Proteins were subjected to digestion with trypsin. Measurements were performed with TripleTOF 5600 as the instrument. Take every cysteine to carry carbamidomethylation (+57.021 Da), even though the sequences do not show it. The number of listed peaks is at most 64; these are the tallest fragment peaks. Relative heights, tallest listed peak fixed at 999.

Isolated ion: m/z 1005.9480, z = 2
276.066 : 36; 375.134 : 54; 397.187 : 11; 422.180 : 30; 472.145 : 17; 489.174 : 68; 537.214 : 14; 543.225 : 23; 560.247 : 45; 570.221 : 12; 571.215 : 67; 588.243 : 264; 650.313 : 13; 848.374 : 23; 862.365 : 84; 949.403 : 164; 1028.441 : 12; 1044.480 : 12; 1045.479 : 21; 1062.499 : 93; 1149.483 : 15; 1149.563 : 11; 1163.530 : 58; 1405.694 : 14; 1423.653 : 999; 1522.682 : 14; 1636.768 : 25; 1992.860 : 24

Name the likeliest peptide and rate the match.
  CN(+0.98)VNVPYTISPDIDCSR: 99%

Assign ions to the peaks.
* 422.18 = y3
* 537.21 = y4
* 862.37 = y7
* 1163.53 = y10
* 1423.65 = y12
* 1636.77 = y14
* 276.07 = b2
* 375.13 = b3
* 489.17 = b4
* 588.24 = b5
* 848.37 = b7
* 949.40 = b8
* 1062.50 = b9
* 472.15 = b4-NH3
* 571.22 = b5-NH3
* 1044.48 = b9-H2O
* 1045.48 = b9-NH3
* 560.25 = a5

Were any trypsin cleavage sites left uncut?
The peptide contains none.

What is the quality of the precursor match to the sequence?
The calculated m/z is 1005.9484, so the error is -0.4 ppm.

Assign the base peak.
The peak at m/z 1423.653 is assigned to y12, which represents the last 12 residues (PYTISPDIDCSR), charge 1+.

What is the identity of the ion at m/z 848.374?
Peak m/z 848.374 -> b7: the first 7 residues (CNVNVPY), charge 1+.